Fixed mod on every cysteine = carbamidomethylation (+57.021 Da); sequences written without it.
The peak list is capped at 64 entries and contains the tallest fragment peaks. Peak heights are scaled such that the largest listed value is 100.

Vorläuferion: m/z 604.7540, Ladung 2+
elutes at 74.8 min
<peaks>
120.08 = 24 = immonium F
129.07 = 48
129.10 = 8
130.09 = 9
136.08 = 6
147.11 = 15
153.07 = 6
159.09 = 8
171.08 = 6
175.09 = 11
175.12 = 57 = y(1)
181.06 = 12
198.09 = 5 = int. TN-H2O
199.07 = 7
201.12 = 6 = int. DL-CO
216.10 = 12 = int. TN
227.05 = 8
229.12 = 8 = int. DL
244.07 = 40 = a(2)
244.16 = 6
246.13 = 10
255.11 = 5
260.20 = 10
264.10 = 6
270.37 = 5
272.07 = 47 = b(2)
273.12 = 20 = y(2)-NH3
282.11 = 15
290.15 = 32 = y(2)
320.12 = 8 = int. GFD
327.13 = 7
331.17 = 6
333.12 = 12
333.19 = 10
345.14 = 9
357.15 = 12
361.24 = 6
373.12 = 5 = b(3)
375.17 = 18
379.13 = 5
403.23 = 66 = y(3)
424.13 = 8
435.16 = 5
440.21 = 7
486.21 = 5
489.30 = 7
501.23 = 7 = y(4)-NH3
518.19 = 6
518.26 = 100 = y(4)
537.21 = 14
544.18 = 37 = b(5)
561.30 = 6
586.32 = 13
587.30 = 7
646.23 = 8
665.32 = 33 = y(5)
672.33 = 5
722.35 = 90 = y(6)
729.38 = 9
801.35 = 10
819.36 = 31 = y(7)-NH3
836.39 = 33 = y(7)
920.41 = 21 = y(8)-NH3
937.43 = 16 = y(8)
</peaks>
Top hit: [-17.0265]-QCTNGFDLDR
How sure: almost certain, 99%
Could also be: none
Precursor error: +0.5 ppm | Bond coverage: 8 of 9 | From protein: Fibulin-5 (FBLN5, Q9UBX5) | Position in protein: 26-35

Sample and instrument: This sample is of Homo sapiens origin. Sample details: clinical group: histologically normal; time: adult; material: gallbladder; extract: basic reversed-phase peptide fractionation; method: basic reversed-phase fractionation, LTQ Orbitrap Elite; fraction: 22. Fragmentation: HCD.